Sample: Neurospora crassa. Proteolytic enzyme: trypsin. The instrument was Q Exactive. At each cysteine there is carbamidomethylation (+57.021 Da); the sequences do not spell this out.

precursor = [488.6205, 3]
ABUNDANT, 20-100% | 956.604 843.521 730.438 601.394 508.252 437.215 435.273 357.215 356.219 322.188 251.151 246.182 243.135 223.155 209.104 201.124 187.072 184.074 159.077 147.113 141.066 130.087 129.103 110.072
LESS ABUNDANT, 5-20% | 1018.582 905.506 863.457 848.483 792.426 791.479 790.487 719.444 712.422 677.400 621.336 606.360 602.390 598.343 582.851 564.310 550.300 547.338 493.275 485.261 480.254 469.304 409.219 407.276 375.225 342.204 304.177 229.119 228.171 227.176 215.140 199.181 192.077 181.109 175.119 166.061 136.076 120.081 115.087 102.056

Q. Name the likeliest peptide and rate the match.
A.
1. ADIAHILELLEVK (confidence 0.99)

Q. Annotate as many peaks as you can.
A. 110.072 (imm. H) | 246.182 (y2) | 147.113 (y1) | 322.188 (int. IAH) | 209.104 (int. AH) | 129.103 (y1-H2O) | 159.077 (a2) | 843.521 (y7) | 243.135 (int. LE) | 357.215 (y3-H2O) | 356.219 (int. ILE) | 187.072 (b2) | 130.087 (y1-NH3) | 956.604 (y8) | 223.155 (int. HI-CO) | 201.124 (int. DI-CO) | 508.252 (b5) | 437.215 (int. DIAH) | 251.151 (int. HI) | 601.394 (y5) | 730.438 (y6) | 435.273 (int. IAHI) | 102.056 (imm. E) | 547.338 (y9^2+) | 375.225 (y3) | 227.176 (int. IL) | 621.336 (b6) | 181.109 (int. AH-CO) | 229.119 (int. DI) | 469.304 (int. ILEL) | 485.261 (int. ELLE) | 199.181 (int. IL-CO) | 215.140 (int. LE-CO) | 863.457 (b8) | 228.171 (y2-H2O) | 582.851 (y10^2+) | 493.275 (int. HILE) | 342.204 (int. LEV) | 712.422 (y6-H2O) | 480.254 (a5)

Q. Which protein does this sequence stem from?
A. Uncharacterized protein (NCU00265, Q7RZU8), residues 155 to 167.

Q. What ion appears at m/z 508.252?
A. The ion observed at m/z 508.252 is b5. It represents the first 5 residues (ADIAH), charge 1+.

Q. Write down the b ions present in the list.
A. b2, b5, b6 and b8.

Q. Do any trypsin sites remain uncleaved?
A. Count: 0.